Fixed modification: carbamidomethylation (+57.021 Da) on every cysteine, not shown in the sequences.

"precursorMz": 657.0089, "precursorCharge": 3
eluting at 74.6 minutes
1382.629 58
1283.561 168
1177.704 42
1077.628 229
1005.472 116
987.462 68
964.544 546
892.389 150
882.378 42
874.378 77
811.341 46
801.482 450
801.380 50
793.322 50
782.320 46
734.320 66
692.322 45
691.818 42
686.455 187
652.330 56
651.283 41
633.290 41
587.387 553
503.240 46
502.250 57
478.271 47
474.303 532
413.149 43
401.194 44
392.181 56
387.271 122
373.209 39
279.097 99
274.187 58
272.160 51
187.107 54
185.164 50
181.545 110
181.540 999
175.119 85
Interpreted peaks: y1 (175.119) | b3 (272.160) | y2 (274.187) | YD internal (279.097) | b4 (373.209) | y3 (387.271) | LYD internal (392.181) | y4 (474.303) | b5 (502.250) | y5 (587.387) | b6 (633.290) | y6 (686.455) | b7 (793.322) | y7 (801.482) | b8-H2O (874.378) | b8 (892.389) | y8 (964.544) | b9-H2O (987.462) | b9 (1005.472) | y9 (1077.628) | b11 (1283.561) | b12 (1382.629)
Candidate: SALTEMCVLYDVLSIVR - high, 99%
Modifications: only the fixed ones
Elemental formula: C86H145N21O27S2
Mass error: -0.6 ppm
Intensity explained: 67%
Bond coverage: 14 of 16
Protein match: Mediator of RNA polymerase II transcription subunit 17 (MED17, Q9NVC6)
Location: 104-120
Protein's organism: Homo sapiens
Neutral mass: 1968.005 Da
Order not fixed by the main ion series: S1-L3

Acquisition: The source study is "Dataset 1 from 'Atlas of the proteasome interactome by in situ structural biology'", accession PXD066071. Sample from Homo sapiens. In situ photo-crosslinking (SDA, UV) of HCT116 cells with a tagged proteasome subunit, followed by pull-down and crosslinking mass spectrometry to map proteasome interactions. These runs are size-exclusion fractions of enriched crosslinked peptides from the 26S proteasome, measured with a BoxCar method. Sample conditions: treatment: in situ SDA crosslinking with UV; fraction: SEC fraction 6. Digested with trypsin. Spectra from Orbitrap Eclipse.